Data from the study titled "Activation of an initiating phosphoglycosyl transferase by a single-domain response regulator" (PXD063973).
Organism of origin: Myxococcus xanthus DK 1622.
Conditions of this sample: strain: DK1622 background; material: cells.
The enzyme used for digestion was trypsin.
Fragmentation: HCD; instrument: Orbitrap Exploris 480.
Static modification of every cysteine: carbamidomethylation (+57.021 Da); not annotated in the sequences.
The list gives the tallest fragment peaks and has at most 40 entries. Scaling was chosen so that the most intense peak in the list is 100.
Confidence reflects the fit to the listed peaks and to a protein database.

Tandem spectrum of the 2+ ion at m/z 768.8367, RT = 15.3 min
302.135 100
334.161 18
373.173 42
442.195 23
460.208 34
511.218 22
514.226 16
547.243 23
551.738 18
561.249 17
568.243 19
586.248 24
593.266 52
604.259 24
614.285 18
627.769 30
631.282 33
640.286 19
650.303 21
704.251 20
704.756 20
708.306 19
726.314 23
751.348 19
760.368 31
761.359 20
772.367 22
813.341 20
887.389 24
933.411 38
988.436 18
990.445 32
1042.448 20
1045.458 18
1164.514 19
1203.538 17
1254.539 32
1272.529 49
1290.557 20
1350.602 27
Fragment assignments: y3 334.161, y7 650.303, y10 933.411, y11 990.445, y13 1164.514, b3 302.135, b4 373.173, b5 460.208, b6 547.243, b7 604.259, b9 772.367, b10 887.389, b11 988.436, b12 1045.458, b14 1203.538, b15 1290.557, b5-H2O 442.195, b7-H2O 586.248, b15-H2O 1272.529
Candidates, best first:
1. TEAASSGPADTGGTSLD - 99%
Mods: none
Calculated mass: 1535.6587 Da
Error: +0.1 ppm
Share of listed intensity explained: 53%
Bonds covered: 11 of 16
From protein: Biotin carboxyl carrier protein of acetyl-CoA carboxylase (accB, Q1D0B8)
Location: 16-32
Protein's organism: Myxococcus xanthus
Termini: one end was not made by the enzyme
Residues whose order the peaks leave open: T1-A3, P8-A9, G13-T14, L16-D17